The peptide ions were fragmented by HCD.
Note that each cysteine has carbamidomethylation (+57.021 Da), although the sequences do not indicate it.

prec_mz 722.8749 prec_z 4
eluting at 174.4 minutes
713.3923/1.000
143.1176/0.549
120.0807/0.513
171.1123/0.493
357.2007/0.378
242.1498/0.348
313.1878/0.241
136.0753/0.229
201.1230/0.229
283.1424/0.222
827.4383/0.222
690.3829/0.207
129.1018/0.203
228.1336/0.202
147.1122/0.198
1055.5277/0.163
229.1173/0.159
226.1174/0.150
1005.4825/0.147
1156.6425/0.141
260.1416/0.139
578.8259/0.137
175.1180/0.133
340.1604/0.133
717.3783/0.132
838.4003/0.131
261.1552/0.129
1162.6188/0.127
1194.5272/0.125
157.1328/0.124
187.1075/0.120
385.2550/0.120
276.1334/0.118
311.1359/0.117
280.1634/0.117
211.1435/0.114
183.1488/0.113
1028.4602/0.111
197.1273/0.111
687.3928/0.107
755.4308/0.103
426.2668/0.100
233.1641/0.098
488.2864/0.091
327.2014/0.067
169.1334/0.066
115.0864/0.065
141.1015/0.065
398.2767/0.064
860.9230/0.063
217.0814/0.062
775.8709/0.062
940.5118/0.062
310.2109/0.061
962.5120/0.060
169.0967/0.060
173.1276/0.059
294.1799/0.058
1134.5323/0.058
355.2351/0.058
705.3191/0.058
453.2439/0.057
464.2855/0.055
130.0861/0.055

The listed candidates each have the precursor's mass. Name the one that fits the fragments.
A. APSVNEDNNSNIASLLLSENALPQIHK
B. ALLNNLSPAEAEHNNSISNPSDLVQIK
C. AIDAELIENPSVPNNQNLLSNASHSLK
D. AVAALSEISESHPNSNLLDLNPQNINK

Select D (AVAALSEISESHPNSNLLDLNPQNINK). Ion types: b and y; matched: 2 for A, 2 for B, 2 for C and 14 for D.

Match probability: 0.99
Ion assignments: 129.1018 -> y1-H2O+ | 130.0861 -> y1-NH3+ | 143.1176 -> a2+ | 147.1122 -> y1+ | 171.1123 -> b2+ | 173.1276 -> int. LS-CO | 201.1230 -> int. LS | 217.0814 -> int. SE | 226.1174 -> int. PQ | 228.1336 -> int. NL | 229.1173 -> int. LD | 242.1498 -> b3+ | 261.1552 -> y2+ | 313.1878 -> b4+ | 340.1604 -> int. NPQ | 355.2351 -> int. VAAL | 357.2007 -> y6++ | 398.2767 -> a5+ | 426.2668 -> b5+ | 453.2439 -> int. LNPQ | 488.2864 -> y4+ | 713.3923 -> y6+ | 755.4308 -> b8+ | 827.4383 -> y7+ | 860.9230 -> b17++ | 940.5118 -> y8+ | 1055.5277 -> y9+